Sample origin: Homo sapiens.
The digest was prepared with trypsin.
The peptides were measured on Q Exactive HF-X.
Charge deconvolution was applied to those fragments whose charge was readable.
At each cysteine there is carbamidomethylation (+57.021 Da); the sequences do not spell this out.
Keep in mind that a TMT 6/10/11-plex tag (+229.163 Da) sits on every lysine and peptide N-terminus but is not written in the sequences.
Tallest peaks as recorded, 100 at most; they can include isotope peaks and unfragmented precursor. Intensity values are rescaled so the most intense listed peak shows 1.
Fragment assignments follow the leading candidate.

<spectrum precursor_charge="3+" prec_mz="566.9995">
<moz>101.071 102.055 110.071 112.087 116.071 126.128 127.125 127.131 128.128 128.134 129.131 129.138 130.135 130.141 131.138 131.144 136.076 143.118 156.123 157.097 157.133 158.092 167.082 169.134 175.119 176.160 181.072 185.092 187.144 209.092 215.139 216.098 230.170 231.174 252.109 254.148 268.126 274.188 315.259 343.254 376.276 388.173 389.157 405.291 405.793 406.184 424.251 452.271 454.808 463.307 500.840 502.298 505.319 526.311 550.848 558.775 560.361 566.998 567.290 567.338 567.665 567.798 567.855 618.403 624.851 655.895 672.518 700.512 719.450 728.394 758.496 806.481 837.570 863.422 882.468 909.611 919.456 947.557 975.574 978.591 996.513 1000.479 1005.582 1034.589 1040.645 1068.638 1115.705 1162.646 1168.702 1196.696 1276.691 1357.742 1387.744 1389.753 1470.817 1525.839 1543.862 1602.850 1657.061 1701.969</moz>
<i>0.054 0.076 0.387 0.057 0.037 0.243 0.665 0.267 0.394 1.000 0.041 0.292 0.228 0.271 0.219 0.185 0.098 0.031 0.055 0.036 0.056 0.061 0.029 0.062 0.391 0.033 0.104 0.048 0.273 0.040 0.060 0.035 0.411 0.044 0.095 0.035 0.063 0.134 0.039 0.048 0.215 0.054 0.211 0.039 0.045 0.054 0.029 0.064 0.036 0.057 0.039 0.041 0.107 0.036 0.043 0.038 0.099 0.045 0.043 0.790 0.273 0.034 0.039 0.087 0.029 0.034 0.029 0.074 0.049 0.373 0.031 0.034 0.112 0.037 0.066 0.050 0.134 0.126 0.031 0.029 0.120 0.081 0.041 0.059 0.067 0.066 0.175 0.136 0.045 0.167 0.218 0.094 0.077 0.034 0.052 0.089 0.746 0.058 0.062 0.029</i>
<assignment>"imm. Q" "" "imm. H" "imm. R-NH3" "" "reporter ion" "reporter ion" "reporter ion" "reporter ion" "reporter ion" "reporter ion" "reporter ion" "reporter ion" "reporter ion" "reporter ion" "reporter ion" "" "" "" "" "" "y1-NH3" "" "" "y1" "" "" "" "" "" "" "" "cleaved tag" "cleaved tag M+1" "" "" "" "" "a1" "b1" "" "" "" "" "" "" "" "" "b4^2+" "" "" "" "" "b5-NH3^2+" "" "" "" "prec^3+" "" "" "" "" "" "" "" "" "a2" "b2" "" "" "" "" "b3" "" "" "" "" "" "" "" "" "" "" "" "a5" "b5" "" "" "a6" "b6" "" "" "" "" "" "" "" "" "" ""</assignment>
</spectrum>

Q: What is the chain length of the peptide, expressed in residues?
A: Residues: 10.

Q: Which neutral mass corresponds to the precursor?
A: Multiplying (m/z − 1.00728) by 3 gives a neutral mass of 1697.977 Da.

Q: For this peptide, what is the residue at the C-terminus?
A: R, that is, arginine.

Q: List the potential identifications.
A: IKHACQLSQR (confidence 99%)

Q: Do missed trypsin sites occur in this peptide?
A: 1, C-terminal to K2.

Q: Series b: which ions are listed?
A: b1, b2, b3, b4, b5 and b6.

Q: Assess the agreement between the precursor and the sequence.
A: Expected m/z 566.9994; deviation +0.1 ppm.

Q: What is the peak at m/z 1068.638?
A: The identity of the m/z 1068.638 peak is b5: the first 5 residues (IKHAC), charge 1+.